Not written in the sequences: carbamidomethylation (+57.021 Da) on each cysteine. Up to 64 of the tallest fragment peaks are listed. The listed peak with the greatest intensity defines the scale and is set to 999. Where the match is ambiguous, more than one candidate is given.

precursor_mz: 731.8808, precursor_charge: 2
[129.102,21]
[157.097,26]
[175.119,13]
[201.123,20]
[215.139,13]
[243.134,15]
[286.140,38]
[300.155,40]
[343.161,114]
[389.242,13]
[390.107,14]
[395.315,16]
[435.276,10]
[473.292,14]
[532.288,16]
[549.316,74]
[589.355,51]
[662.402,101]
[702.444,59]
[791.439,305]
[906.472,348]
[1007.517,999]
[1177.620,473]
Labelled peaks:
175.119 → y1 +R
435.276 → y3 +FL
549.316 → y4 +N
662.402 → y5 +I
791.439 → y6 +E
906.472 → y7 +D
1007.517 → y8 +T
1177.620 → y10 +GL
157.097 → b1 +(carb)-L
286.140 → b2 +E
343.161 → b3 +G
532.288 → y4-NH3
129.102 → a1
215.139 → int(LT)
243.134 → int(EI)
300.155 → int(EGL)
Possible sequences: {"(carb)-LEGLTDEINFLR": "85%"}
PTMs: carbamylation on the N-terminus; Precursor error: +0.5 ppm; Explained intensity: 93%; Bonds covered: 10 of 11; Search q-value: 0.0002; Order not fixed by the main ion series: F10-L11

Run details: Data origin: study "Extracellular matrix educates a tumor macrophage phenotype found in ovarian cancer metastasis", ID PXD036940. Organism(s): Homo sapiens. The proteins underwent trypsin digestion. Data were collected on Q Exactive.